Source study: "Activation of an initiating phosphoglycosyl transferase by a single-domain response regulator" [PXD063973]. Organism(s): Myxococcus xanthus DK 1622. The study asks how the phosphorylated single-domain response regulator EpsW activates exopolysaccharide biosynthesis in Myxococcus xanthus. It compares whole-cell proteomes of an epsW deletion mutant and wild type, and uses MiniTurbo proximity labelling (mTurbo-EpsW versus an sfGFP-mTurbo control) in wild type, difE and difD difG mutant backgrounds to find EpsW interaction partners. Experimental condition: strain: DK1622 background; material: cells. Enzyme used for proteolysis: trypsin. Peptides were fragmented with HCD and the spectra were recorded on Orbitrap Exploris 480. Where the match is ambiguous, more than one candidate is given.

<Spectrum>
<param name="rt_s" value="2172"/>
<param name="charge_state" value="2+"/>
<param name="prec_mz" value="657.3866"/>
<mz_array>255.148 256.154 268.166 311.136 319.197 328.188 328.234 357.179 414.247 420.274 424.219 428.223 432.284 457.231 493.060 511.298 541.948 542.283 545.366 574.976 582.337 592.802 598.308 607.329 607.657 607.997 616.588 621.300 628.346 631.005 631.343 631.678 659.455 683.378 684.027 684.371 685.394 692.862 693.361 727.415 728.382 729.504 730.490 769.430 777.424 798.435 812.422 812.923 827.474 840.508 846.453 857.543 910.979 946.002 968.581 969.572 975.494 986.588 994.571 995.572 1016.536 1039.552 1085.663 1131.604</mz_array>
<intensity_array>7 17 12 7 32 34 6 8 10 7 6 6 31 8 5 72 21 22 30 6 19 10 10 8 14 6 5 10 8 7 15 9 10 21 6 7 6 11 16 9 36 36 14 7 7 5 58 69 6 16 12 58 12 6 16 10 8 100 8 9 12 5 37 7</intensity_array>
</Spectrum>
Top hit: DLVEQALLLTAK
Confidence: confident
PTMs: none
Chemical formula: C59H104N14O19
Calculated mass: 1312.7602 Da
Precursor mass error: -1.2 ppm
Backbone bonds with an ion: 6 of 11
From protein: TssC1 N-terminal domain-containing protein (MXAN_0113, Q1DG27)
Protein positions: 210-221
Taxon: Myxococcus xanthus
Observed mass: 1312.759 Da
Fragment matches: [(319.197, "y3"), (432.284, "y4"), (545.366, "y5"), (857.543, "y8"), (986.588, "y9"), (1085.663, "y10"), (328.188, "b3"), (457.231, "b4"), (995.572, "b9"), (840.508, "y8-NH3"), (420.274, "y8-H2O²⁺"), (968.581, "y9-H2O"), (969.572, "y9-NH3"), (357.179, "internal VEQ")]
Probably mixed in: RGQGPETTIVHHAAPAPVAASVGVEYTAPAAPR, 5+, precursor 656.55. Ions: y4 414.247, y5 511.298, y6 582.337, y8 846.453, y9 975.494, b10 1039.552